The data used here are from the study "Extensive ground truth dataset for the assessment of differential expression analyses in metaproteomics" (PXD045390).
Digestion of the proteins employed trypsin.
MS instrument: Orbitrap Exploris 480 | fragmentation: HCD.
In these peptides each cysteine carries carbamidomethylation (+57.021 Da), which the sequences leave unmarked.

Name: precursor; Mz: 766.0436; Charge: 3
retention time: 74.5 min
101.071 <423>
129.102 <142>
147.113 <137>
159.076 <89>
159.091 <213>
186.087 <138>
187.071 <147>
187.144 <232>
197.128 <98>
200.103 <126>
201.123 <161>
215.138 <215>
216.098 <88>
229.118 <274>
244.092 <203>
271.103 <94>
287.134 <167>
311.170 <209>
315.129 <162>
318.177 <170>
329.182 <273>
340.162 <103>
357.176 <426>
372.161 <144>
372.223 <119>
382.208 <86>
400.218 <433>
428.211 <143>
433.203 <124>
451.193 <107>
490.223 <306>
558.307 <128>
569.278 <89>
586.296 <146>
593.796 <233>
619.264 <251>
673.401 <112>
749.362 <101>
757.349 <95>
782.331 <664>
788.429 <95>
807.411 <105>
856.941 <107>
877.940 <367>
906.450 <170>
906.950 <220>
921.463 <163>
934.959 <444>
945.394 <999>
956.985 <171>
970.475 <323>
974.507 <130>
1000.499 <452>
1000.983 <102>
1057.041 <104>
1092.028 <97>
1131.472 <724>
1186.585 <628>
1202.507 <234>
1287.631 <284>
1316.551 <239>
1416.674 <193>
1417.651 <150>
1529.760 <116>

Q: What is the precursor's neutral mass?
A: 2295.109 Da. Working: subtract the proton mass 1.00728 from the m/z, then multiply by 3.

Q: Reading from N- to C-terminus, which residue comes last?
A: Residue: lysine (K).

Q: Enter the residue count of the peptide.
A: A total of 22 residues.

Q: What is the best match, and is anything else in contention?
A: IDQAGGPGALETPDWDQAAQKK
Est. probability: 99%

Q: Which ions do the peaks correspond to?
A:
147.11,y1
673.40,y6
788.43,y7
974.51,y8
1186.59,y10
593.80,y10(2+)
1287.63,y11
1416.67,y12
1529.76,y13
877.94,y16(2+)
906.45,y17(2+)
934.96,y18(2+)
970.48,y19(2+)
1092.03,y21(2+)
229.12,b2
357.18,b3
428.21,b4
129.10,y1-H2O
749.36,b9-H2O
201.12,a2
329.18,a3
400.22,a4
186.09,int(AGG)
315.13,int(DQA)
101.07,imm. Q
159.09,imm. W
906.95,y17(2+) 13C

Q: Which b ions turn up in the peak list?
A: b2, b3 and b4.